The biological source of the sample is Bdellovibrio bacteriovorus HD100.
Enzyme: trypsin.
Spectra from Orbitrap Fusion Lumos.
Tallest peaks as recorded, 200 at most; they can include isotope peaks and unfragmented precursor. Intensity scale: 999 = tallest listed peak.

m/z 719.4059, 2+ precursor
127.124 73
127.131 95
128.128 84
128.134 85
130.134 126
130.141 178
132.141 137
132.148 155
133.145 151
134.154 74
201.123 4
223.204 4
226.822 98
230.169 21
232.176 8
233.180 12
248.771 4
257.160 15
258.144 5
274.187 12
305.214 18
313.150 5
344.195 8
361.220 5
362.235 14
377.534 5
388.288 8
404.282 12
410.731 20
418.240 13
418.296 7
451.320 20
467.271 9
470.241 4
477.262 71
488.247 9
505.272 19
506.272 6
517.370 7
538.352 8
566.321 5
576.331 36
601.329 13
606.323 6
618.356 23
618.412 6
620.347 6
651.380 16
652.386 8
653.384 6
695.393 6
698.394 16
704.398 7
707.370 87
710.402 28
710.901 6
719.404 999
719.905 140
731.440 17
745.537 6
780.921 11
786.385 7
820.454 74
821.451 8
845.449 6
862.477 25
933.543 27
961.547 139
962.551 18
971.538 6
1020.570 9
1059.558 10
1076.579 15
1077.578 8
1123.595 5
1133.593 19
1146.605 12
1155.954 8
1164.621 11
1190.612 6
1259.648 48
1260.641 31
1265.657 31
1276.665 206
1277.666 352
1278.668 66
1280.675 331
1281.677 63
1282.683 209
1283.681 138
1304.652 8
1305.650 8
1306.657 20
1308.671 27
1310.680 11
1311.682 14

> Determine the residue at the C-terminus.
Arginine, symbol R.

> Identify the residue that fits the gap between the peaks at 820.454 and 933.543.
Gap: 113.089 | Match: leucine or isoleucine (L/I) | Residue mass: 113.084

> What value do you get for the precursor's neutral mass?
1436.797 Da, found by subtracting 1.00728 from the m/z and multiplying the difference by 2.

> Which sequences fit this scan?
[TMTpro]-GDVMILSGSVR
Probability correct: 99%
Next best: none close

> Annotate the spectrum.
274.19 y_2, 361.22 y_3, 418.24 y_4, 505.27 y_5, 618.36 y_6, 731.44 y_7, 862.48 y_8, 961.55 y_9, 1076.58 y_10, 362.24 b_1, 477.26 b_2, 576.33 b_3, 707.37 b_4, 820.45 b_5, 933.54 b_6, 1020.57 b_7, 1164.62 b_9, 257.16 y_2-NH3, 344.20 y_3-NH3, 488.25 y_5-NH3, 601.33 y_6-NH3, 845.45 y_8-NH3, 1059.56 y_10-NH3, 1146.61 b_9-H2O, 710.40 parent-H2O 2+, 719.40 parent 2+, 258.14 int(LSG), 305.21 cleaved tag, 127.12 reporter, 127.13 reporter, 128.13 reporter, 128.13 reporter, 130.13 reporter, 130.14 reporter, 132.14 reporter, 132.15 reporter, 133.15 reporter, 134.15 reporter, 506.27 y_5 isotope, 710.90 parent-H2O 2+ isotope, 719.91 parent 2+ isotope, 821.45 b_5 isotope, 962.55 y_9 isotope, 1077.58 y_10 isotope

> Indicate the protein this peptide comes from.
Endonuclease MutS2 (mutS, Q6MNH7), residues 650 to 660.

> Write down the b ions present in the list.
b1, b2, b3, b4, b5, b6, b7 and b9.